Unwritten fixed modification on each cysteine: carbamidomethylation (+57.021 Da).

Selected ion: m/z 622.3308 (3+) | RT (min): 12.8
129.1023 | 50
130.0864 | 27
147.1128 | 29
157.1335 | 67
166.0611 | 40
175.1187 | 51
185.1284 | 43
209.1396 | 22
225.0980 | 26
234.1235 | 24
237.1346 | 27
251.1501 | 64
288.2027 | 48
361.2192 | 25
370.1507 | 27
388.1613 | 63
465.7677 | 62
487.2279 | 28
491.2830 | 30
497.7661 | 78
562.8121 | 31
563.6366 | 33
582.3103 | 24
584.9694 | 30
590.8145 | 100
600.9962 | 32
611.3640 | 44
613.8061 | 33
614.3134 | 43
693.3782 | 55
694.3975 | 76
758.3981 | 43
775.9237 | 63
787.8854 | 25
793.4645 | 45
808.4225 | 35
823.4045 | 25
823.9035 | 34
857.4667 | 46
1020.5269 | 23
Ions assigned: 175.1187 y(1) | 251.1501 b(2) | 288.2027 y(2) | 562.8121 y(9)(2+) | 600.9962 parent-64(3+)
Interpretation: IHSM[+15.9949]QKPPRNDKELR
ID confidence: 90%
Error: -1.7 ppm
Intensity explained: 14%
Protein match: Thiol:disulfide interchange protein (dsbA, B6ENZ4)
Residues whose order the peaks leave open: I1-H2, S3-K6, P7-E13
Further peaks fit a co-eluting peptide: YSHVM[+15.9949]HLVSR, 2+, precursor 622.81. Ions: 361.2192 y(3) | 388.1613 b(3) | 487.2279 b(4) | 611.3640 y(5) | 758.3981 y(6) | 857.4667 y(7)

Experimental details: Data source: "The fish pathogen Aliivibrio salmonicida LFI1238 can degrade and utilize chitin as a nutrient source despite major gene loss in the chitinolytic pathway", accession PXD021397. The biological source of the sample is Aliivibrio salmonicida LFI1238. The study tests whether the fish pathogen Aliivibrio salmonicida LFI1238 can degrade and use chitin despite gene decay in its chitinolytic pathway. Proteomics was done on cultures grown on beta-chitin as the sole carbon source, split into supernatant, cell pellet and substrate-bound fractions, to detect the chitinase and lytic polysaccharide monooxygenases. Experimental condition: strain: LFI1238; medium: minimal medium with 1% beta-chitin as sole carbon source; time: mid-exponential phase. Protease: trypsin. Note that the data were acquired on Q Exactive with HCD fragmentation.